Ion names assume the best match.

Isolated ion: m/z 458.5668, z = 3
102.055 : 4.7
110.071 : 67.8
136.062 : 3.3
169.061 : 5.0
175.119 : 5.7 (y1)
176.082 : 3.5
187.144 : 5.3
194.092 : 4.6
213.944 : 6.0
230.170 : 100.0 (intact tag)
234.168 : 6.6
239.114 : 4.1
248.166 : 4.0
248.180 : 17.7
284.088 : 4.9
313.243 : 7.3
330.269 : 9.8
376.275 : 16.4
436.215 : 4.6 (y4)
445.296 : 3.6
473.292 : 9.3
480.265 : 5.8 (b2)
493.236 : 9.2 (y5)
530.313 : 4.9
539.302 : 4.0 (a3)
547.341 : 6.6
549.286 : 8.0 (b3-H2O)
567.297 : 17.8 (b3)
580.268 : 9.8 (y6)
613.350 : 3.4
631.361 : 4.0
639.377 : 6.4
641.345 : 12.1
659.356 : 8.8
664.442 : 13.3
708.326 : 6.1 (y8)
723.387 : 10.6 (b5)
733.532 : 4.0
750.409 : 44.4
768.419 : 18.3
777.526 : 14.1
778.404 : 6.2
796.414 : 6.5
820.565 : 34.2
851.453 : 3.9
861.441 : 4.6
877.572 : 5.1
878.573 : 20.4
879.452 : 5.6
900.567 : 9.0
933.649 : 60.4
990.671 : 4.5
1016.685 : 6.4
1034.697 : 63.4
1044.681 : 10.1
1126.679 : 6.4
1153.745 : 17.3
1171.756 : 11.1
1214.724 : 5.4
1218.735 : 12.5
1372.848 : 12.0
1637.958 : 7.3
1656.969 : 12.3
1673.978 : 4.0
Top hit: [TMT6plex]-SYSVGASGSSSR (confidence 0.90)
Modified residues: a TMT 6/10/11-plex tag on the N-terminus; Calculated mass: 1372.6786 Da; Bonds covered: 8 of 11; Species: Homo sapiens; Neutral mass: 1372.679 Da

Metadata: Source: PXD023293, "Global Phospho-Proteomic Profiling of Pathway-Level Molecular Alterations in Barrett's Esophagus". The origin of the sample is Homo sapiens. Experimental condition: material: esophageal biopsy; multiplexed: Barrett's esophagus, paired adjacent normal and non-Barrett's control biopsies. The peptides result from digestion with trypsin. The spectra were recorded on Q Exactive HF-X. Fragment m/z values are singly charged equivalents where a charge could be assigned, and as recorded otherwise.